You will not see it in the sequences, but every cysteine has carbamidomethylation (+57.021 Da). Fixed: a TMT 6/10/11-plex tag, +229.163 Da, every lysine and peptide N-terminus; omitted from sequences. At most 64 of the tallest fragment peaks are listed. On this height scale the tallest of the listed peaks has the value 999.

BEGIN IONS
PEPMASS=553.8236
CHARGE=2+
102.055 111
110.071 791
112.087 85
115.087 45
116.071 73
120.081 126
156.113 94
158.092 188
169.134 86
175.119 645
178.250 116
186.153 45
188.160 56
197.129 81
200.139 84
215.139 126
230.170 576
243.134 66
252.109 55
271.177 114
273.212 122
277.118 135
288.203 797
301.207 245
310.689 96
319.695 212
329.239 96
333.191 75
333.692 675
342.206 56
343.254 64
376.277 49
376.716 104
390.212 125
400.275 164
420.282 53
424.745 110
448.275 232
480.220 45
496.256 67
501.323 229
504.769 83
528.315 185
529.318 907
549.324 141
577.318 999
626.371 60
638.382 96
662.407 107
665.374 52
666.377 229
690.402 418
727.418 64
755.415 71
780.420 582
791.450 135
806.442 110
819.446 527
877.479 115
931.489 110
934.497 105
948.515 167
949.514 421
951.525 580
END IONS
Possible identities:
1) AFEIELR | about even, 50%
2) AFELELR | about even, 50%
Peaks accounted for under the best match:
- 175.119: y1 +R
- 288.203: y2 +L
- 806.442: y6
- 301.207: b1 +A
- 448.275: b2 +F
- 577.318: b3 +E
- 690.402: b4 +I
- 819.446: b5 +E
- 158.092: y1-NH3
- 271.177: y2-NH3
- 273.212: a1
- 420.282: a2
- 549.324: a3
- 662.407: a4
- 791.450: a5
- 102.055: imm E
- 112.087: imm R-NH3
- 120.081: imm F
- 230.170: cleaved tag

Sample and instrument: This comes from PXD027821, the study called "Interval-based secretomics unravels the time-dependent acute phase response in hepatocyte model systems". The material is from Homo sapiens. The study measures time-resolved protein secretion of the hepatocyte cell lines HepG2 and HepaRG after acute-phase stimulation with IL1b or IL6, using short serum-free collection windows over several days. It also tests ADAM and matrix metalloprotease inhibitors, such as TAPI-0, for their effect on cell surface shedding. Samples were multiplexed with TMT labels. Recorded for this sample: material: secretome (cell culture supernatant). Enzyme used for proteolysis: trypsin. Spectrometer: Q Exactive.